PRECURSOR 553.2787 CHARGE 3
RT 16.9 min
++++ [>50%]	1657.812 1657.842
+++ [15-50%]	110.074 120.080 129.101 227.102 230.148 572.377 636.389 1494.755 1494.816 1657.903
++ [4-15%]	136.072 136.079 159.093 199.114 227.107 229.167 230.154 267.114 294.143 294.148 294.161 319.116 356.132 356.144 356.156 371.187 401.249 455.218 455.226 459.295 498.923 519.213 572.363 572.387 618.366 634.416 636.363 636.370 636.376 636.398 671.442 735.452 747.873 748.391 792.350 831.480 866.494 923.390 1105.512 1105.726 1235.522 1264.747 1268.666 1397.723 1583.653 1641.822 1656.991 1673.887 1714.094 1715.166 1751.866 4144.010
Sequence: YPEEVSSMVLTKM[+15.9949]K [secure, 99%]
Modifications: oxidation on M13
Precursor mass error: +2.4 ppm
Protein: Heat shock cognate 71 kDa protein (HSPA8, P11142)
Position in protein: 115-128
Protein's organism: Homo sapiens
Neutral mass: 1656.814 Da
Order not fixed by the main ion series: V5-S7, L10-K12, M13-K14
Annotation:
1657.842,parent
1494.755,y13
129.101,y1-H2O
572.377,y5-CH4SO
1268.666,y11
136.079,a1
1397.723,y12
866.494,y7
671.442,y6-CH4SO
498.923,y13+++
923.390,b8
618.366,y5-H2O
792.350,b7
294.148,y2
230.154,y2-CH4SO
519.213,b4
747.873,y13++
459.295,y4-CH4SO
636.376,y5
735.452,y6

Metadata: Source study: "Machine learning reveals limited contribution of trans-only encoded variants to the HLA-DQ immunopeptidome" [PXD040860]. Species: Homo sapiens. Recorded for this sample: run type: fraction series; strain: IHW09100; material: HLA-homozygous B lymphoblastoid cells; medium: RPMI with 15% fetal bovine serum and sodium pyruvate; extract: HLA-DQ-bound peptides (SPVL3 antibody affinity eluate); fraction: RP-HPLC fraction 22. Keep in mind that nobody digested this sample with a protease before measuring it. Tandem mass spectra were obtained on TripleTOF 5600.